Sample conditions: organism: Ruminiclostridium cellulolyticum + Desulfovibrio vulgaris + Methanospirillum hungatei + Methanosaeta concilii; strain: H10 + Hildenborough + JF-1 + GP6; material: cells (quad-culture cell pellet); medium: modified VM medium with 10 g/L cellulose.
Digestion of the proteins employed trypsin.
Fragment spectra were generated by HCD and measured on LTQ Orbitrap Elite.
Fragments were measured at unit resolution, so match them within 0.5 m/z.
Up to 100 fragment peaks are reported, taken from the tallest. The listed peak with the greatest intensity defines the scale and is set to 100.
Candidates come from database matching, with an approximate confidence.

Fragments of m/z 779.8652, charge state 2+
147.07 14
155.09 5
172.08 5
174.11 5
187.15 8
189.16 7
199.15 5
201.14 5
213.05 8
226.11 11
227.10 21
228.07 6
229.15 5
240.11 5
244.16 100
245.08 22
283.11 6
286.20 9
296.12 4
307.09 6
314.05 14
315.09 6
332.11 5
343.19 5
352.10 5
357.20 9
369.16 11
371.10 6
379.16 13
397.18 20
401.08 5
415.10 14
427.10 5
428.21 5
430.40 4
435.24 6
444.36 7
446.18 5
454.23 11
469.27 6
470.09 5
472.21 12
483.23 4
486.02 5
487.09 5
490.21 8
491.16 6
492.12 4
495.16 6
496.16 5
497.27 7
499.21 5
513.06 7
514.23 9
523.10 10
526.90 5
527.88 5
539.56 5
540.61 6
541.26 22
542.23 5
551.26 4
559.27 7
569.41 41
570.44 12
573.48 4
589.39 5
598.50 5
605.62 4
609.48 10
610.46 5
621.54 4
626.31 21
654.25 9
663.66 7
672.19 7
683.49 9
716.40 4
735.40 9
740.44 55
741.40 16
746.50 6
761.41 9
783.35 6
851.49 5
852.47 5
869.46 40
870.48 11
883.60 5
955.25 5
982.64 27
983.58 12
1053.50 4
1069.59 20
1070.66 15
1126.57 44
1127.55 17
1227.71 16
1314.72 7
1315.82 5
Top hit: EDSTGSLEGNPDIPK - secure, 99%
Modifications: none | Molecular formula: C64H103N17O28 | Calculated mass: 1557.7158 Da | Cleavages seen: 12 of 14 | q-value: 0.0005 | Source protein: Lipoprotein, putative (MCON_3162, F4BTS0) | Taxon: Methanothrix soehngenii | Neutral mass: 1557.716 Da | Residues whose order the peaks leave open: E1-D2, P11-D12
Peaks accounted for:
- 147.07: y1 +K
- 244.16: y2 +P
- 357.20: y3 +I
- 569.41: y5 +PD
- 683.49: y6 +N
- 740.44: y7 +G
- 869.46: y8 +E
- 435.24: y8^2
- 982.64: y9 +L
- 1069.59: y10 +S
- 1126.57: y11 +G
- 1227.71: y12 +T
- 1314.72: y13 +S
- 245.08: b2 +ED
- 332.11: b3 +S
- 490.21: b5 +TG
- 226.11: y2-18
- 454.23: y4-18
- 551.26: y5-18
- 851.49: y8-18
- 227.10: b2-18
- 314.05: b3-18
- 415.10: b4-18
- 559.27: b6-18
- 472.21: b5-18 or y4
- 570.44: y5 isotope
- 741.40: y7 isotope
- 870.48: y8 isotope
- 983.58: y9 isotope
- 1070.66: y10 isotope
- 1127.55: y11 isotope
- 1315.82: y13 isotope